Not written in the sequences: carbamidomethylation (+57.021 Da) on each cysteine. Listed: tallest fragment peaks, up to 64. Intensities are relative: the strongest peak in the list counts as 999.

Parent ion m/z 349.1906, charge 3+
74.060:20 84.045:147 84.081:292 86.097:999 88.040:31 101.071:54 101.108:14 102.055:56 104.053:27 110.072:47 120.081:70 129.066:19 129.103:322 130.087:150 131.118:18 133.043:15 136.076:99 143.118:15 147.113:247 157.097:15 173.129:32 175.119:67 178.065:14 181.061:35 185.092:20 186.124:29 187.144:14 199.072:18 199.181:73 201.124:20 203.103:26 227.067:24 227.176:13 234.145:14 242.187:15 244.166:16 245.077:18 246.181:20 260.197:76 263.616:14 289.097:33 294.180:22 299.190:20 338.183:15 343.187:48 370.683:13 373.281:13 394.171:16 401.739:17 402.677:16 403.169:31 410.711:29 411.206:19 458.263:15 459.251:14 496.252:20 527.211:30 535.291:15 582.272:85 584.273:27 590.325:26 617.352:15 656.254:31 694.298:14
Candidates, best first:
  QDGKDEIIK	99%
Elemental formula: C44H76N12O17
Theoretical neutral mass: 1044.5451 Da
Precursor error: +4.6 ppm
Matched intensity: 73%
Protein: Cytoplasmic FMR1-interacting protein 2 (Cyfip2, Q5SQX6)
Order not fixed by the main ion series: G3-K4, D5-E6
Peak labels:
y(1): 147.11
y(1)(2+): 74.06
y(2): 260.20
y(3): 373.28
y(3)(2+): 187.14
y(5): 617.35
y(7)(2+): 401.74
y(8)(2+): 459.25
y(1)-H2O: 129.10
y(1)-NH3: 130.09
y(2)-H2O: 242.19
b(2)-NH3: 227.07
b(5)-NH3: 527.21
b(5)-H2O(2+): 263.62
b(6)-NH3: 656.25
a(1): 101.07
prec-H2O(3+): 343.19
GK internal: 186.12
II-CO internal: 199.18
II internal: 227.18
DE internal: 245.08
Imm-E-H2O: 84.05
Imm-K-NH3: 84.08
Imm-L/I: 86.10
Imm-D: 88.04
Imm-K: 101.11
Imm-E: 102.06

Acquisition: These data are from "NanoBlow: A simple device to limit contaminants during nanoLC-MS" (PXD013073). Species of origin: Mus musculus. The sample was digested using trypsin. Run on Q Exactive, fragmented with HCD.